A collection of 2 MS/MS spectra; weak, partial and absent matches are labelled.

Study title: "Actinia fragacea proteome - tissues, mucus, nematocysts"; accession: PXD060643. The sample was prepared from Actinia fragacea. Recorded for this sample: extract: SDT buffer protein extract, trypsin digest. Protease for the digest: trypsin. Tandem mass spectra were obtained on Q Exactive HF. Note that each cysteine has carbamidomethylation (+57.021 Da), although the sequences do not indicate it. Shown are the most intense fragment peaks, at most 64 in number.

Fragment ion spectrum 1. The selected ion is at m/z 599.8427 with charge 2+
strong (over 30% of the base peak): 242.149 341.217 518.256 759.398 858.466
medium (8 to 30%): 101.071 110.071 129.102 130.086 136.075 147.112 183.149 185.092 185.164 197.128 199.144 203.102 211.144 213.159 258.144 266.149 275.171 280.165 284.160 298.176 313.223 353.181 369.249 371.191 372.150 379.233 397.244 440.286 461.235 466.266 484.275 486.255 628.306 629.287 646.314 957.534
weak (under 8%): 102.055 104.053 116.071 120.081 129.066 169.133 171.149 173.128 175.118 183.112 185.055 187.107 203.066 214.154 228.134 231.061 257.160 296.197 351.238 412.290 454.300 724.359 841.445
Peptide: GALVVLQGGEQK, probability 75%
Assignments:
101.071,a2
102.055,imm(E)
129.066,b2
129.102,y1-H2O
130.086,y1-NH3
147.112,y1
171.149,VV-CO internal
185.164,LV-CO internal
199.144,VV internal
213.159,LV internal
214.154,a3
242.149,b3
257.160,y2-H2O
258.144,y2-NH3
275.171,y2
313.223,a4
341.217,b4
372.150,QGGE internal
412.290,a5
440.286,b5
461.235,y4
518.256,y5
628.306,y6-H2O
629.287,y6-NH3
646.314,y6
759.398,y7
841.445,y8-NH3
858.466,y8
957.534,y9

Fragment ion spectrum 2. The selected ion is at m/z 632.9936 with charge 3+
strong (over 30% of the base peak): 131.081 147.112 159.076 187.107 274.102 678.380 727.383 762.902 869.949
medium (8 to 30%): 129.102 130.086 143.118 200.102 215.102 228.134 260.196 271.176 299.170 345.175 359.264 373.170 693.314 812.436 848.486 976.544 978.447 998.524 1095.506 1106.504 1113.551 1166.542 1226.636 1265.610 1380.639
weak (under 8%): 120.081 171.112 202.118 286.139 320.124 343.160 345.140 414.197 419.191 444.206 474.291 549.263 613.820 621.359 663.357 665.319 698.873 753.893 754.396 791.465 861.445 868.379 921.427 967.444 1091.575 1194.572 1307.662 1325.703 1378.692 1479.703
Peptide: SADVAGAVIDGAGLGFDVLK with a sodium ion in place of a proton (+21.982 Da); the site is not settled, probability 90%
Assignments:
120.081,imm(F)
129.102,y1-H2O
130.086,y1-NH3
131.081,a2
143.118,VA-CO internal
147.112,y1
159.076,b2
171.112,VA internal
187.107,DV-CO internal
200.102,AGA internal
215.102,DV internal
228.134,VAG internal
260.196,y2
274.102,b3
286.139,ADV internal
299.170,VAGA internal
320.124,GFD internal
343.160,DVAG internal
345.175,a4
359.264,y3
373.170,b4
419.191,GFDV internal
444.206,b5
474.291,y4
613.820,y12++
621.359,y5
663.357,y13++
678.380,y6
698.873,y14++
727.383,y15++
753.893,y16-H2O++
754.396,y16-NH3++
762.902,y16++
791.465,y7
812.436,y17++
848.486,y8
861.445,y18-NH3++
869.949,y18++
921.427,b10
976.544,y10
978.447,b11
1106.504,b13
1113.551,y11
1226.636,y12
1325.703,y13